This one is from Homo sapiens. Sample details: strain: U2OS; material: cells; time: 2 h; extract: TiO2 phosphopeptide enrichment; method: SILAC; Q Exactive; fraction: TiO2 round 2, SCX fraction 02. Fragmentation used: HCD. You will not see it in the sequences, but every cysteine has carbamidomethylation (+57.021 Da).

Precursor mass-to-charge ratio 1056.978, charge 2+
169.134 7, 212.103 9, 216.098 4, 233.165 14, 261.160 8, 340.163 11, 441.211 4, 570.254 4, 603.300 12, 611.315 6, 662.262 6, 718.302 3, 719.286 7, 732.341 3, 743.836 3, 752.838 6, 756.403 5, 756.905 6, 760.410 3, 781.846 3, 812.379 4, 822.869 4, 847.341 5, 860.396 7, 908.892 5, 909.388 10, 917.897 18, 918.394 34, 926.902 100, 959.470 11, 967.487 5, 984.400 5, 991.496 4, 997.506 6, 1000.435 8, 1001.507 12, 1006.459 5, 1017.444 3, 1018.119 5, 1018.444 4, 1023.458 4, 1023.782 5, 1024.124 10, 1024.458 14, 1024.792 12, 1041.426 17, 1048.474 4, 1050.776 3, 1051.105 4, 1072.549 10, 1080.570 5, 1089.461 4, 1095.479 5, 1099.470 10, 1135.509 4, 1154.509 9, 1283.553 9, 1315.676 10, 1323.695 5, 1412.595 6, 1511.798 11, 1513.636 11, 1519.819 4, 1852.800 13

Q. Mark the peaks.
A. 662.262 [y7], 719.286 [y8], 847.341 [y9], 984.400 [y10], 1041.426 [y11], 1154.509 [y12], 1283.553 [y13], 1412.595 [y14], 1513.636 [y15], 1852.800 [y18], 926.902 [y18(2+)], 1000.435 [y19(2+)], 261.160 [b2], 917.897 [y18-H2O(2+)], 918.394 [y18-NH3(2+)], 233.165 [a2], 1048.474 [precursor-NH3(2+)], 212.103 [int(PN)], 216.098 [int(GTG)], 340.163 [int(PNQ)], 441.211 [int(PNQT)], 570.254 [int(PNQTE)]

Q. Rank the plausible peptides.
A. IFPNQTEELGHQGPSEGTGD, probability 99%